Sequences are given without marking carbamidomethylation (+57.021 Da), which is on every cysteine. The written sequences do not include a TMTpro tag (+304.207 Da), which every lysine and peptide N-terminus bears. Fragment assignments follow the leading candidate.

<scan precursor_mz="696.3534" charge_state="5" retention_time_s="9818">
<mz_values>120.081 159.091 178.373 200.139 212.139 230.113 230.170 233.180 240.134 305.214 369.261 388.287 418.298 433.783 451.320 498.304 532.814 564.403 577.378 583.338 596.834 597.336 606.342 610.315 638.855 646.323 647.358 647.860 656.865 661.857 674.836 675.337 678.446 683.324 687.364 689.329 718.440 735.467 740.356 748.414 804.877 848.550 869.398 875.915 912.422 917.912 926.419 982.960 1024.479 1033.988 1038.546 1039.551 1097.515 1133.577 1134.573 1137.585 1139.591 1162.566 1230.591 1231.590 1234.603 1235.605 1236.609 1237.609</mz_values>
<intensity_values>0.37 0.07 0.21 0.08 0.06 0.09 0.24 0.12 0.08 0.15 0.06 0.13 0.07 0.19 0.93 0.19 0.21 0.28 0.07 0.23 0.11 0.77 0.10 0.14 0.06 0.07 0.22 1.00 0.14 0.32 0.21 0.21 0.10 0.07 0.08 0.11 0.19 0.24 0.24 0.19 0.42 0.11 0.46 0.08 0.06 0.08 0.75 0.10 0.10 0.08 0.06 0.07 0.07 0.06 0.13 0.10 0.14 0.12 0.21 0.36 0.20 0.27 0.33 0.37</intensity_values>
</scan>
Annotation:
mz,ion
451.320,y1
564.403,y2
678.446,y3
735.467,y4
848.550,y5
418.298,b1
748.414,b4
610.315,b8++
674.836,b9++
740.356,b10++
804.877,b11++
869.398,b12++
926.419,b13++
982.960,b14++
1097.515,b16++
718.440,y4-NH3
917.912,b13-NH3++
1024.479,b15-H2O++
305.214,intact tag
675.337,b9++ isotope
Likeliest peptide: ITNDAREDEMEENLTQVGS[+79.9663]ILGNLK
ID confidence: 80%
Next best: ITNDAREDEMEENLT[+79.9663]QVGSILGNLK, 15%
Too few site-determining ions to place the modification firmly.
Source protein: Synaptosomal-associated protein 23 (Snap23, O09044)
Protein positions: 142-166
Taxon: Mus musculus
Neutral mass: 3476.731 Da

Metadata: Source organism: Mus musculus. Protease for the digest: trypsin. Tandem mass spectra were obtained on Orbitrap Fusion Lumos by means of HCD fragmentation.